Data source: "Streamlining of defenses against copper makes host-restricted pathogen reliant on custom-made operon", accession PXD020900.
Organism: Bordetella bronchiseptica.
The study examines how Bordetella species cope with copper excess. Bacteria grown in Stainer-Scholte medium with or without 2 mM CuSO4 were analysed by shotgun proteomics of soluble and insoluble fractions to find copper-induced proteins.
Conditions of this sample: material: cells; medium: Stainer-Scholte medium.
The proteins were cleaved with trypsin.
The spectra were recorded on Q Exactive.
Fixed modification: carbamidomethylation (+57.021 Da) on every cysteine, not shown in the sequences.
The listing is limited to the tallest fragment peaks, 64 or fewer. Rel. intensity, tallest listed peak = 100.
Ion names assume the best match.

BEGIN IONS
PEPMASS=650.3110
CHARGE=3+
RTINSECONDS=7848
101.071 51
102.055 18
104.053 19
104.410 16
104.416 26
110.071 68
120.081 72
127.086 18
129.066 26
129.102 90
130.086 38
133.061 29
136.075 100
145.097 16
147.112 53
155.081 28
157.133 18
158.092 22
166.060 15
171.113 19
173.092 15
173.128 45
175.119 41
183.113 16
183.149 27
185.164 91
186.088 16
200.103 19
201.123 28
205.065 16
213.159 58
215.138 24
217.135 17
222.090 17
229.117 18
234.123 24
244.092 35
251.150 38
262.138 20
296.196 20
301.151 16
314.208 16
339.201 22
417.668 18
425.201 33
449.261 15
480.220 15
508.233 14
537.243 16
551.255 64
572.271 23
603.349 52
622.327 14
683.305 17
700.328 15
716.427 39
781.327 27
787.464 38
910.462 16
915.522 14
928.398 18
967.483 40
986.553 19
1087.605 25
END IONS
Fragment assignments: y1+ 147.112; y2+ 262.138; y3+ 425.201; y4+ 572.271; y5+ 700.328; y7+ 910.462; y8+ 967.483; b2+ 251.150; b4+ 480.220; b5+ 551.255; y1-H2O+ 129.102; y1-NH3+ 130.086; y5-NH3+ 683.305; int(PLQ) 339.201; immonium Q 101.071; immonium M 104.053; immonium H 110.071; immonium F 120.081; immonium Y 136.075
Candidate: LHDNAVM(+15.99)GQGPLQFYDK
Assignment confidence: 99%
Modified residues: oxidation on M7
Elemental formula: C86H129N23O27S
Precursor error: -1.9 ppm
Intensity explained: 42%
Backbone bonds with an ion: 10 of 16
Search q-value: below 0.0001
Source protein: 2,3,4,5-tetrahydropyridine-2,6-dicarboxylate N-succinyltransferase (dapD, P0A4U9)
Position in protein: 70-86
Organism: Bordetella bronchiseptica